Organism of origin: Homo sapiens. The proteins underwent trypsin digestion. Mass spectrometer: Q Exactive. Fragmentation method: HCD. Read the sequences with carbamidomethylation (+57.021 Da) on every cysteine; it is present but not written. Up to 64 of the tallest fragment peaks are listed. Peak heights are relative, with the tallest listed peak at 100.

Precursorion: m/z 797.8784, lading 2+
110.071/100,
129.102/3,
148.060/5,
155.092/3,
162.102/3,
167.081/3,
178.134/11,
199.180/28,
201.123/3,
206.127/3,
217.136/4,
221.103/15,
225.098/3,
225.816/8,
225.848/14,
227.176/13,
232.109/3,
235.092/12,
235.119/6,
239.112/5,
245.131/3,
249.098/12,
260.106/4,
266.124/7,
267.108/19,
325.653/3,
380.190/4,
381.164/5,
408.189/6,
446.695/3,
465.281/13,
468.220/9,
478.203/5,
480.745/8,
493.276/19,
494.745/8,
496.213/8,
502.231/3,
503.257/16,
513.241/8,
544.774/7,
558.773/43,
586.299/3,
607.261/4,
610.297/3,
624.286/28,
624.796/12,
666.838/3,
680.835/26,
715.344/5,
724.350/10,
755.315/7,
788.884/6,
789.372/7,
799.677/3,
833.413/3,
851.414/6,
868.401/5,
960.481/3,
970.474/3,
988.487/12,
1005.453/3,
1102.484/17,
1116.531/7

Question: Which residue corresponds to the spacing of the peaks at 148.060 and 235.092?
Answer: Spacing 87.032 -> serine (S), residue mass 87.032.

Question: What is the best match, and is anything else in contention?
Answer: LIEHPSSSHQMLSE
Confidence: almost certain
Close rivals: none

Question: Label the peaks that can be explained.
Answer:
- y1+, 148.060
- y2+, 235.092
- y10+, 1102.484
- b2+, 227.176
- b4+, 493.276
- b8+, 851.414
- b9+, 988.487
- b9++, 494.745
- b10+, 1116.531
- b10++, 558.773
- b11++, 624.286
- b12++, 680.835
- b13++, 724.350
- b8-H2O+, 833.413
- b9-H2O+, 970.474
- b13-H2O++, 715.344
- a2+, 199.180
- a4+, 465.281
- a9+, 960.481
- parent-H2O++, 788.884
- parent-NH3++, 789.372
- internal-LS, 201.123
- internal-ML-CO, 217.136
- internal-SH, 225.098
- internal-QM-CO, 232.109
- internal-HP, 235.119
- internal-EH-CO, 239.112
- internal-ML, 245.131
- internal-EH-H2O, 249.098
- internal-QM, 260.106
- internal-HQ, 266.124
- internal-EH, 267.108
- internal-IEH, 380.190
- internal-PSSSH, 496.213
- immonium H, 110.071

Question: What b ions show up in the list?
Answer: b2, b4, b8, b9, b10, b11, b12 and b13.

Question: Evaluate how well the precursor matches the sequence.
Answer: Theoretical m/z 797.8801; mass error -2.2 ppm.

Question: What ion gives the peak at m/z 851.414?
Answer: The annotation at m/z 851.414 is b8+, which stands for the first 8 residues (LIEHPSSS), charge 1+.